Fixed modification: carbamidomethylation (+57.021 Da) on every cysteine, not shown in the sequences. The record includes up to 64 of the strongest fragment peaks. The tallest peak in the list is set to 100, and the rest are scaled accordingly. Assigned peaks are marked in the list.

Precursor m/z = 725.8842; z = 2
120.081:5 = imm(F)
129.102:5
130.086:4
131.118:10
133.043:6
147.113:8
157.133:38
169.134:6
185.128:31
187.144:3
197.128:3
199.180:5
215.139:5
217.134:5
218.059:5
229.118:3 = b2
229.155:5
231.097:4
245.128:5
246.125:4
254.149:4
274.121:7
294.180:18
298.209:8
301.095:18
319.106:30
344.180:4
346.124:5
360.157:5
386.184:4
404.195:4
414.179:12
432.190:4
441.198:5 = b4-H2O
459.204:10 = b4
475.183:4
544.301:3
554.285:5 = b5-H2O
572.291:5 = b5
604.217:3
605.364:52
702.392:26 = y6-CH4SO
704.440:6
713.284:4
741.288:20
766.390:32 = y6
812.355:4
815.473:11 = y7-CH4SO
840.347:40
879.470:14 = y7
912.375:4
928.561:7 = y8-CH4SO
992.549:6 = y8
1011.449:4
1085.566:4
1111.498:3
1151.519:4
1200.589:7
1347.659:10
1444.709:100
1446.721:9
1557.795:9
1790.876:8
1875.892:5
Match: IDTEILPSLFM(+15.99)R
Chance of being right: 45%
Other candidates: IDTELLPSLFM(+15.99)R (confidence 45%)
Leucine and isoleucine cannot be told apart here.
Measured neutral mass: 1449.754 Da

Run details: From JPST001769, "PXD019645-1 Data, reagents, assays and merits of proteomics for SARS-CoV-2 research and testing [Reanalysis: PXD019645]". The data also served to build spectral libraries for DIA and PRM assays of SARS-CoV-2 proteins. The protein sample was treated with trypsin for digestion. Acquired on Orbitrap Fusion Lumos.